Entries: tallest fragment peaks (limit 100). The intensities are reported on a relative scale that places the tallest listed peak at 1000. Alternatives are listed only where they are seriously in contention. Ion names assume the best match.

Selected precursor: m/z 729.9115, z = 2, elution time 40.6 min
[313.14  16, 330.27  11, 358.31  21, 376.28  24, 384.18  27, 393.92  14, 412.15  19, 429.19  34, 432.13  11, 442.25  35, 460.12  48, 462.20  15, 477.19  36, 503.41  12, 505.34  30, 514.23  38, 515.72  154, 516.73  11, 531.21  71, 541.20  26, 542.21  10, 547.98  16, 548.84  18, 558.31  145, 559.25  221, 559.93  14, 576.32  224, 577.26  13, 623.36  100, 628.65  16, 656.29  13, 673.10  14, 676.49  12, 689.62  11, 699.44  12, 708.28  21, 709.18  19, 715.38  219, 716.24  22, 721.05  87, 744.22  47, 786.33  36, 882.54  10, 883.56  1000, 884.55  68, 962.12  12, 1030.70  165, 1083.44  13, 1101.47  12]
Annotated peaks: {"376.28": "y1", "429.19": "b5", "442.25": "y6^2+", "505.34": "y2", "515.72": "y7^2+", "558.31": "b6-H2O", "559.25": "b6-NH3", "576.32": "b6", "577.26": "b6 isotope", "623.36": "y10^2+", "715.38": "y4", "716.24": "y4 isotope", "721.05": "p-H2O^2+", "744.22": "b8", "786.33": "y5", "883.56": "y6", "884.55": "y6 isotope", "1030.70": "y7"}
Rank 1: VNSGAFPAPIEK[TMT6plex], 99%
Modifications: a TMT 6/10/11-plex tag on K12
Matched intensity: 81%
Bonds covered: 7 of 11
Observed mass: 1457.808 Da
Order not shown by the fragments: V1-N2, S3-A5, P9-I10

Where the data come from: Organisms in this study: Homo sapiens and Mus musculus. The proteins had been digested by trypsin. Ion dissociation was performed by CID. Fragments were measured at unit resolution, so match them within 0.5 m/z.